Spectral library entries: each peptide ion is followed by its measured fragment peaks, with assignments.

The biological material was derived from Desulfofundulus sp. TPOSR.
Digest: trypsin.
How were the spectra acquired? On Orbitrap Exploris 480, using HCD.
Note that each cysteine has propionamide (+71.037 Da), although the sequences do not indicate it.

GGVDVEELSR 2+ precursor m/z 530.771
• [102.06, 3.7%] <Imm-E>
• [110.07, 6.5%]
• [115.05, 3.7%] <b2>
• [120.08, 11.5%]
• [129.10, 14.0%]
• [136.08, 4.1%]
• [147.11, 3.9%]
• [173.13, 22.3%] <LS-CO internal>
• [175.12, 17.2%] <y1>
• [186.12, 3.8%] <a3>
• [187.11, 10.4%] <VD-CO internal>
• [201.12, 10.6%] <LS internal>
• [214.12, 14.1%] <b3>
• [215.10, 8.5%] <VD internal>
• [262.15, 4.9%] <y2>
• [268.17, 4.0%]
• [272.17, 3.2%]
• [288.20, 3.3%]
• [329.15, 25.0%] <b4>
• [375.24, 9.5%] <y3>
• [383.20, 5.3%]
• [400.22, 7.9%]
• [400.69, 6.1%]
• [438.23, 4.4%]
• [502.32, 19.6%]
• [504.28, 27.7%] <y4>
• [513.29, 4.3%]
• [521.77, 4.4%] <p-H2O²⁺>
• [607.27, 4.5%]
• [615.32, 5.6%] <y5-H2O>
• [633.32, 76.0%] <y5>
• [664.37, 5.4%]
• [703.32, 5.2%]
• [732.39, 39.0%] <y6>
• [805.35, 3.4%]
• [829.41, 4.9%] <y7-H2O>
• [847.21, 4.5%]
• [847.42, 100.0%] <y7>
• [862.36, 29.6%]
• [946.48, 5.6%] <y8>
Posterior probability: 99%

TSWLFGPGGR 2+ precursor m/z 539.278
• [120.08, 8.4%] <Imm-F>
• [129.10, 6.7%]
• [130.07, 3.8%]
• [136.08, 7.7%]
• [143.08, 4.7%]
• [157.13, 14.0%]
• [159.09, 63.5%] <Imm-W>
• [161.09, 9.4%] <a2>
• [175.12, 5.3%] <y1>
• [183.15, 3.7%]
• [185.13, 10.6%]
• [185.17, 7.2%]
• [187.09, 5.6%]
• [189.09, 4.5%] <b2>
• [213.16, 4.2%]
• [255.15, 3.2%]
• [272.18, 13.5%] <WL-CO internal>
• [274.12, 4.4%] <SW internal>
• [300.17, 4.4%] <WL internal>
• [322.19, 8.2%]
• [357.16, 22.8%] <b3-H2O>
• [375.17, 14.1%] <b3>
• [386.22, 10.3%] <y4>
• [426.21, 4.3%] <y5-NH3>
• [436.73, 4.7%] <y8-NH3²⁺>
• [443.24, 48.7%] <y5>
• [525.30, 3.5%]
• [533.29, 3.1%]
• [534.31, 11.9%]
• [565.27, 10.9%]
• [590.31, 100.0%] <y6>
• [590.43, 4.1%]
• [615.36, 4.8%]
• [678.36, 7.9%]
• [703.39, 54.1%] <y7>
• [793.39, 16.1%]
• [816.41, 3.3%]
• [835.43, 3.7%]
• [889.47, 16.8%] <y8>
• [892.46, 11.5%]
Posterior probability: 99%

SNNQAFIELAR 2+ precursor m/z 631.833
• [104.05, 7.2%]
• [110.07, 8.7%]
• [120.08, 9.7%] <Imm-F>
• [129.10, 18.8%]
• [132.08, 6.6%]
• [175.12, 16.1%] <y1>
• [202.08, 30.6%] <b2>
• [226.08, 6.1%]
• [243.11, 14.3%] <NQ internal>
• [246.16, 8.9%] <y2>
• [299.10, 15.7%] <b3-NH3>
• [316.13, 10.0%] <b3>
• [333.15, 12.4%]
• [359.24, 17.2%] <y3>
• [410.13, 11.0%]
• [427.16, 9.9%] <b4-NH3>
• [436.15, 6.8%]
• [442.28, 6.8%]
• [444.19, 8.1%] <b4>
• [464.15, 6.6%]
• [472.79, 11.7%]
• [481.17, 12.1%]
• [488.28, 35.7%] <y4>
• [498.20, 7.3%] <b5-NH3>
• [513.77, 6.2%]
• [514.27, 8.2%]
• [515.22, 6.2%] <b5>
• [538.31, 12.3%]
• [601.37, 47.6%] <y5>
• [614.81, 6.5%]
• [748.44, 100.0%] <y6>
• [797.50, 15.2%]
• [819.48, 99.9%] <y7>
• [835.46, 7.8%]
• [930.50, 10.8%]
• [944.57, 13.5%]
• [947.54, 28.0%] <y8>
• [1044.55, 5.9%] <y9-NH3>
• [1061.58, 20.7%] <y9>
• [1186.59, 10.9%]
Posterior probability: 99%

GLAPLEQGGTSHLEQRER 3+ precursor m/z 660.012
• [110.07, 7.5%] <Imm-H>
• [129.10, 11.6%]
• [143.12, 30.9%] <a2>
• [171.11, 42.3%] <b2>
• [175.12, 9.2%] <y1>
• [183.15, 25.2%] <PL-CO internal>
• [197.13, 4.0%]
• [211.14, 12.9%] <PL internal>
• [233.33, 3.3%]
• [242.15, 9.4%] <b3>
• [340.19, 5.3%] <PLE internal>
• [468.18, 4.6%]
• [572.79, 3.3%]
• [573.63, 3.8%]
• [573.96, 5.9%]
• [579.63, 78.6%] <y15³⁺>
• [588.31, 4.4%]
• [603.31, 12.2%] <y16³⁺>
• [603.64, 15.8%] <y16³⁺ iso1>
• [606.82, 3.9%]
• [635.32, 29.8%] <y11²⁺>
• [643.30, 5.6%]
• [651.33, 5.0%]
• [651.82, 6.7%]
• [654.34, 4.1%] <p-NH3³⁺>
• [690.84, 11.1%] <y12-NH3²⁺>
• [699.35, 31.3%] <y12²⁺>
• [746.35, 5.4%]
• [754.87, 7.2%] <y13-H2O²⁺>
• [755.36, 8.9%] <y13-NH3²⁺>
• [755.85, 6.0%]
• [763.87, 85.8%] <y13²⁺>
• [812.40, 5.3%]
• [820.41, 40.0%] <y14²⁺>
• [854.51, 19.0%]
• [860.43, 11.1%] <y15-NH3²⁺>
• [868.94, 100.0%] <y15²⁺>
• [904.45, 15.3%] <y16²⁺>
• [1060.50, 6.8%]
• [1073.57, 3.8%]
Posterior probability: 99%

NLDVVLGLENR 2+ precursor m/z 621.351
• [155.12, 4.9%]
• [157.13, 5.2%]
• [172.07, 4.1%]
• [175.12, 7.6%] <y1>
• [183.11, 10.0%]
• [185.13, 3.3%]
• [200.14, 77.3%] <a2>
• [211.11, 8.3%] <b2-NH3>
• [215.10, 3.1%] <DV internal>
• [228.14, 63.8%] <b2>
• [284.13, 3.2%]
• [289.16, 13.0%] <y2>
• [314.17, 3.8%] <DVV internal>
• [325.15, 3.2%] <b3-H2O>
• [326.14, 5.8%] <b3-NH3>
• [343.16, 47.8%] <b3>
• [397.21, 2.8%]
• [414.24, 5.7%] <a4>
• [418.20, 8.9%] <y3>
• [425.21, 3.8%] <b4-NH3>
• [427.26, 2.9%] <LDVV internal>
• [442.23, 29.2%] <b4>
• [482.31, 5.2%]
• [496.27, 3.7%]
• [524.28, 3.5%] <b5-NH3>
• [531.29, 10.1%] <y4>
• [541.30, 10.2%] <b5>
• [571.28, 3.4%] <y5-NH3>
• [588.31, 85.4%] <y5>
• [656.36, 2.9%]
• [684.37, 3.7%] <y6-NH3>
• [701.40, 89.2%] <y6>
• [800.47, 85.5%] <y7>
• [840.49, 3.1%]
• [899.54, 43.1%] <y8>
• [971.56, 3.9%]
• [997.53, 2.8%] <y9-NH3>
• [1014.56, 100.0%] <y9>
• [1056.56, 5.0%]
• [1137.63, 11.6%]
Posterior probability: 99%